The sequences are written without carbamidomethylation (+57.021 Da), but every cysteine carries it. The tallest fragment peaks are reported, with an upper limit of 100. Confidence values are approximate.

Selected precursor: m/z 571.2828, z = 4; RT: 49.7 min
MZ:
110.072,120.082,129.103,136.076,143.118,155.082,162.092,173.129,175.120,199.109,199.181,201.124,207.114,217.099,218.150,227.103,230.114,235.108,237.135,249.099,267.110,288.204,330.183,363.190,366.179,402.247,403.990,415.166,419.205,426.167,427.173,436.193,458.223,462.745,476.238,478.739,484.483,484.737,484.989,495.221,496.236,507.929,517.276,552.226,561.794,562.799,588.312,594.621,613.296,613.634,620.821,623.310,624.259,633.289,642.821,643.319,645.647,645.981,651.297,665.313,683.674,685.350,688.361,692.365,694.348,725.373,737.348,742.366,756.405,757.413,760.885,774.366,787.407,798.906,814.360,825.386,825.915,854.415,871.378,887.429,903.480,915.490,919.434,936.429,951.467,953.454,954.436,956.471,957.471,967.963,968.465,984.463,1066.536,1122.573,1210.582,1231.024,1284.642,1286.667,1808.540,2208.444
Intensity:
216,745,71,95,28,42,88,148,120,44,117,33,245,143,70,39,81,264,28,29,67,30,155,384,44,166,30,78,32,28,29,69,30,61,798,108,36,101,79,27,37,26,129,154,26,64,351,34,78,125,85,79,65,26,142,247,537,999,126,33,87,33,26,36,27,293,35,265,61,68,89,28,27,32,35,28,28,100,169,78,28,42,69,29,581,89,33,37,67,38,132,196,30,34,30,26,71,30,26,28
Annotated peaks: 645.981 [y17+++ 13C]; 476.238 [y8++]; 120.082 [immonium F]; 951.467 [y8]; 645.647 [y17+++]; 363.190 [y6++]; 588.312 [y5]; 725.373 [y6]; 235.108 [b2]; 207.114 [a2]; 110.072 [immonium H]; 402.247 [y3]; 330.183 [b3-H2O]; 552.226 [int PGMEH]; 173.129 [int SL-CO]; 217.099 [b2-H2O]; 642.821 [y11++]; 517.276 [y4]; 651.297 [int PGMEHV]; 613.634 [y16+++ 13C]; 175.120 [y1]; 854.415 [y7]; 136.076 [immonium Y]; 760.885 [y13++]; 613.296 [y16+++]; 415.166 [int PGME]; 1284.642 [y11]; 919.434 [y16++]; 267.110 [int EH]; 199.109 [int PE-CO]; 366.179 [int EHV]; 155.082 [int PG]; 227.103 [int PE]; 967.963 [y17++]; 201.124 [int SL]; 288.204 [y2]; 249.099 [int EH-H2O]; 237.135 [int HV]
Proposed sequence: FSLPGMEHVYGIPEHADNLR, secure
Bonds covered: 13 of 19 | Organism: Homo sapiens | Neutral mass: 2281.102 Da

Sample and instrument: Organism: Homo sapiens. The experiment used HCD for fragmentation.